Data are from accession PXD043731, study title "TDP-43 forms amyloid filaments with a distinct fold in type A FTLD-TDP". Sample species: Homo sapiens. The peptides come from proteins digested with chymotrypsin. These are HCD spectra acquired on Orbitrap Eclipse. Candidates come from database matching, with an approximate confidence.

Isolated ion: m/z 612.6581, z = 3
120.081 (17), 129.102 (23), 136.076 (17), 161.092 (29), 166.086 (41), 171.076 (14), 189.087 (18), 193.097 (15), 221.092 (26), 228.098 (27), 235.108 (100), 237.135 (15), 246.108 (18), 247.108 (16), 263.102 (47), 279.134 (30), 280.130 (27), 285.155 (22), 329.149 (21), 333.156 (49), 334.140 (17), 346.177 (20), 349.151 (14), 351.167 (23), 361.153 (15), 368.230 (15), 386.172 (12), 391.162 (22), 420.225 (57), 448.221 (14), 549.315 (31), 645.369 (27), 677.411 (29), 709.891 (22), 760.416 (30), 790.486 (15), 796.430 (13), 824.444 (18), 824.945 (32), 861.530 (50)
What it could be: {"TSGATESNNIAIKGVARF": "99%"}
PTMs: none | Molecular formula: C78H130N24O27 | Monoisotopic mass: 1834.9537 Da | Protein: Cysteine desulfurase (NFS1, Q9Y697) | Residues: 124-141 | Organism: Homo sapiens | Neutral mass: 1834.952 Da | Order not fixed by the main ion series: T1-S2, S7-I10, G14-R17
Marked peaks:
- y8, 861.53
- y1, 166.09
- y16^2 iso1, 824.95
- y5, 549.32
- y14^2, 760.42
- a2, 161.09
- y6, 677.41
- y12^2, 645.37
- b3-18, 228.10
- y13^2, 709.89
- b3, 246.11
- y16^2, 824.44
- b2, 189.09
- F immonium, 120.08
- y7, 790.49
- b2-18, 171.08